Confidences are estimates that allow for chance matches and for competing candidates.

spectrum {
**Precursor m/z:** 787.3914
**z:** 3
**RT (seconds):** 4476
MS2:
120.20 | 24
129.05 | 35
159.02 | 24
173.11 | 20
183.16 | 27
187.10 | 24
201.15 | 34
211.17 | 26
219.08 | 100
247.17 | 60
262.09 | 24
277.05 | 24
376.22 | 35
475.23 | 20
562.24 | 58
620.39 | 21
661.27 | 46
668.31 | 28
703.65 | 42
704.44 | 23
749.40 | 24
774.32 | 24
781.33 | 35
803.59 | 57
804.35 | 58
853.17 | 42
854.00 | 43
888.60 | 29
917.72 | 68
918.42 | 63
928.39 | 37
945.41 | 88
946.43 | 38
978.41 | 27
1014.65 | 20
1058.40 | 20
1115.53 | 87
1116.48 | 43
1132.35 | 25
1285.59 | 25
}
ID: GHSLAGEEFM[Oxidation]GLGLGNLVSGGVDK - very strong
Mods: oxidation on M10 | Precursor mass error: +1.9 ppm | Matched intensity: 42% | Cleavages seen: 12 of 23 | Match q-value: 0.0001 | Residues whose order the peaks leave open: G1-E8, G13-L14, G20-V22, D23-K24
Assignments: 120.20 [imm(F)]; 129.05 [y1-H2O]; 262.09 [y2]; 475.23 [y5]; 562.24 [y6]; 661.27 [y7]; 774.32 [y8]; 781.33 [b8]; 888.60 [y9]; 928.39 [b9]; 945.41 [y10]; 946.43 [y10+i]; 1058.40 [y11 or b10-NH3]; 1115.53 [y12]; 1116.48 [y12+i]; 1132.35 [b11]; 1285.59 [y14]

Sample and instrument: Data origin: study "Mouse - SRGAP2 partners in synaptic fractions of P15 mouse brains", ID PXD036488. The biological source of the sample is Mus musculus. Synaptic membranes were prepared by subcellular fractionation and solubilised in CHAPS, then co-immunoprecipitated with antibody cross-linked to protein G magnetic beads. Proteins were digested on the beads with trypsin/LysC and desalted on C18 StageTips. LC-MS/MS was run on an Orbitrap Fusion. Conditions of this sample: strain: Swiss; material: brain synaptic membrane fraction; time: postnatal day 15; extract: co-immunoprecipitation, on-bead tryptic digest. Proteins were digested with trypsin. MS2 spectra: HCD, acquired on Orbitrap Fusion. Low-resolution MS/MS; allow 0.5 m/z on fragment masses.